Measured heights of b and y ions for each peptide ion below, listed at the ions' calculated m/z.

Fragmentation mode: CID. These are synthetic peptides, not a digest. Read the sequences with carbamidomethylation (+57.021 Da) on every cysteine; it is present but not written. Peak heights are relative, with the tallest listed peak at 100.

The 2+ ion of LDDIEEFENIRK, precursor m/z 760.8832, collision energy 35
229.12	4	b2
303.21	8	y2
344.15	31	b3
403.73	2	y6^2
416.30	5	y3
457.23	4	b4
468.25	5	y7^2
530.34	27	y4
532.77	9	y8^2
586.27	5	b5
589.31	23	y9^2
646.83	100	y10^2
659.38	30	y5
687.83	4	b11^2
704.34	23	y11^2
715.31	6	b6
806.45	55	y6
862.38	4	b7
935.49	56	y7
991.43	5	b8
1064.54	61	y8
1105.47	2	b9
1177.62	4	y9
1218.55	3	b10
1292.65	4	y10
1374.65	6	b11
1407.68	1	y11

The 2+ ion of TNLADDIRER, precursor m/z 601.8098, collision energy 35
175.12	7	y1
216.10	21	b2
304.16	6	y2
329.18	12	b3
344.69	30	y5^2
400.22	6	b4
402.20	4	y6^2
437.72	5	y7^2
450.23	1	b8^2
460.26	2	y3
515.25	9	b5
551.29	5	y9^2
573.35	100	y4
630.27	12	b6
688.37	29	y5
743.36	5	b7
803.40	7	y6
874.44	7	y7
899.46	3	b8
987.52	2	y8
1028.50	25	b9

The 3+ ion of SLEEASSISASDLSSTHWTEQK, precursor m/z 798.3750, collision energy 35
253.13	1	y4^2
275.17	1	y2
330.17	6	b3
346.17	1	y5^2
404.21	1	y3
414.70	1	y6^2
459.21	4	b4
465.23	1	y7^2
505.26	1	y4
508.74	1	y8^2
530.25	7	b5
552.26	2	y9^2
617.28	4	b6
666.31	4	y11^2
691.34	3	y5
704.31	4	b7
709.83	7	y12^2
745.35	14	y13^2
788.87	58	y14^2
817.39	2	b8
828.40	2	y6
845.41	28	y15^2
851.89	1	b17^2
888.92	41	y16^2
904.43	2	b9
929.45	1	y7
932.44	74	y17^2
967.96	51	y18^2
975.46	1	b10
995.46	1	b19^2
1016.48	1	y8
1032.48	54	y19^2
1059.98	1	b20^2
1062.49	1	b11
1097.00	100	y20^2
1103.51	1	y9
1124.01	1	b21^2
1153.54	1	y21^2
1177.52	1	b12
1216.60	1	y10
1290.61	1	b13
1331.62	1	y11
1377.64	1	b14
1418.65	1	y12
1464.67	1	b15
1565.72	1	b16

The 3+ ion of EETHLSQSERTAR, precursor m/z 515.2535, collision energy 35
175.12	2	y1
246.16	1	y2
252.16	7	y4^2
259.09	4	b2
316.68	1	y5^2
347.20	1	y3
349.16	1	b6^2
360.14	6	b3
360.19	6	y6^2
424.22	11	y7^2
456.71	1	b8^2
467.74	95	y8^2
497.20	23	b4
503.30	100	y4
521.23	1	b9^2
524.28	67	y9^2
592.81	30	y10^2
599.28	1	b10^2
610.28	6	b5
643.33	49	y11^2
649.80	1	b11^2
685.32	5	b12^2
697.32	1	b6
707.86	1	y12^2
719.38	1	y6
825.37	1	b7
847.44	1	y7
1041.45	1	b9

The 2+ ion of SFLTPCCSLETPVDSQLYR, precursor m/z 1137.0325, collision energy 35
338.18	1	y2
348.19	2	b3
449.24	3	b4
451.27	2	y3
539.78	1	y9^2
546.29	1	b5
579.32	2	y4
604.30	1	y10^2
666.36	10	y5
706.32	1	b6
781.38	11	y6
784.37	1	y13^2
864.39	1	y14^2
866.35	2	b7
880.45	1	y7
912.92	100	y15^2
953.39	2	b8
963.44	40	y16^2
977.51	66	y8
1019.98	5	y17^2
1066.47	4	b9
1078.55	43	y9
1093.52	5	y18^2
1195.51	12	b10
1207.60	17	y10
1296.56	14	b11
1320.68	6	y11
1407.71	9	y12
1492.68	4	b13
1567.74	5	y13
1607.71	4	b14
1694.74	1	b15
1727.77	1	y14
1822.80	1	b16
1824.83	22	y15
1925.87	2	y16
1935.88	1	b17